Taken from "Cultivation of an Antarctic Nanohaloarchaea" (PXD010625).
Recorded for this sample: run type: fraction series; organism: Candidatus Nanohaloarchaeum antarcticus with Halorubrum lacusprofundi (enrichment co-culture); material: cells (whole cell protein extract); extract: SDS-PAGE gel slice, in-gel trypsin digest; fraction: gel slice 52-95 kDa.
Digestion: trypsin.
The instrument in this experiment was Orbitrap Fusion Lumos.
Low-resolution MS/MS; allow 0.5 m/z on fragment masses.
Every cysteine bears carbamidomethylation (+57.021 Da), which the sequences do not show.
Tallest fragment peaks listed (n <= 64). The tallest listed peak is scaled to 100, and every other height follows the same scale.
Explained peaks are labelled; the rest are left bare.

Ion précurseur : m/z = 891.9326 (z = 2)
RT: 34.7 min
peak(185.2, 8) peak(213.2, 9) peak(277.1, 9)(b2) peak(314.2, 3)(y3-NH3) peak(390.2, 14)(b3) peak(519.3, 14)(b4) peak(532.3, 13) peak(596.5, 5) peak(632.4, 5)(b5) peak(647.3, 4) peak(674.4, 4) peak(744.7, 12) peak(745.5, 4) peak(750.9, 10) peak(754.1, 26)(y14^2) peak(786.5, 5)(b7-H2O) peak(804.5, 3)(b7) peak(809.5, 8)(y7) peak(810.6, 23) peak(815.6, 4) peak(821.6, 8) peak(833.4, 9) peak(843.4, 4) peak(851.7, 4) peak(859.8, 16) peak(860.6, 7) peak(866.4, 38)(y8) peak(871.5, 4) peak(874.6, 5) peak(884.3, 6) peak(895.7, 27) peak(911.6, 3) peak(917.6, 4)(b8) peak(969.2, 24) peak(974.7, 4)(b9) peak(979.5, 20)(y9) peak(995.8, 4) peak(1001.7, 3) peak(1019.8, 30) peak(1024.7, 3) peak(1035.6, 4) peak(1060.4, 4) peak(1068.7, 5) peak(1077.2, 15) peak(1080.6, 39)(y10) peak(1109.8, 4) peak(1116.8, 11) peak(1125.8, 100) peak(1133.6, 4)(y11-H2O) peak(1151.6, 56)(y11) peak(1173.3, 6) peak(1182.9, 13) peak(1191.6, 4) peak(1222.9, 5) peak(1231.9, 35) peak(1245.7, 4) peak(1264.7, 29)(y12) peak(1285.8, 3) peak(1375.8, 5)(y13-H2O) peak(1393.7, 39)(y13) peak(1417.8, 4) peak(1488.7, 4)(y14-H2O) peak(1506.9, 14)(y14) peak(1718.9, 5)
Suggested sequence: M[+15.9949]EIEIATIGGYEEVGR (confidence 0.50) / M[+15.9949]EIEIATLGGYEEVGR (confidence 0.50)
The I/L forms fit the peaks equally well.